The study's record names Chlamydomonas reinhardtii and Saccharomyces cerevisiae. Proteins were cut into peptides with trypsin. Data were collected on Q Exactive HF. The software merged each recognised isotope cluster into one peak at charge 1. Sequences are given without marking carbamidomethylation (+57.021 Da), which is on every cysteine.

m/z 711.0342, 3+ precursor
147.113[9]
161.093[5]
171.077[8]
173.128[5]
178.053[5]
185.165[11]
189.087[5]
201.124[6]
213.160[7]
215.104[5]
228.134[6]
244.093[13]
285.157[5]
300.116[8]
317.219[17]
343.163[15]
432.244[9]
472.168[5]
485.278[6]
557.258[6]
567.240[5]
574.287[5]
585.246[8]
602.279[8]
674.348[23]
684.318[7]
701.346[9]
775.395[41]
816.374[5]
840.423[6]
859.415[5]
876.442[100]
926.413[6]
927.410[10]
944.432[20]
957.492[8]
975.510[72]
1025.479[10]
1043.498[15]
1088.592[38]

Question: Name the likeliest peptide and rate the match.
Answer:
* STENGIVDQVLVTTNQDGLK (0.99)

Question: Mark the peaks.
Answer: y1 = 147.113, y3 = 317.219, y4 = 432.244, y6 = 674.348, y7 = 775.395, y8 = 876.442, y9 = 975.510, y10 = 1088.592, b2 = 189.087, b6 = 602.279, b7 = 701.346, b8 = 816.374, b9 = 944.432, b10 = 1043.498, y8-NH3 = 859.415, y9-H2O = 957.492, b2-H2O = 171.077, b3-H2O = 300.116, b5-NH3 = 472.168, b6-NH3 = 585.246, b7-NH3 = 684.318, b9-H2O = 926.413, b9-NH3 = 927.410, a2 = 161.093, a6 = 574.287, int VT-CO = 173.128, int IV-CO = 185.165, int VT = 201.124, int IV = 213.160, int VD = 215.104, int QV = 228.134, int EN = 244.093, int NGI = 285.157, int VDQ = 343.163

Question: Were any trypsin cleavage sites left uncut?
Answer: None.

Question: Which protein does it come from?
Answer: DNA-directed RNA polymerase II subunit RPB2 (RPB2, P08518, Saccharomyces cerevisiae), residues 943 to 962.

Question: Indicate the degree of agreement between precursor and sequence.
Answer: Calc. m/z 711.0341, error +0.2 ppm.

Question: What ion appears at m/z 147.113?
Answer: The ion y1 gives the peak at m/z 147.113; it corresponds to the last residue (K), charge 1+.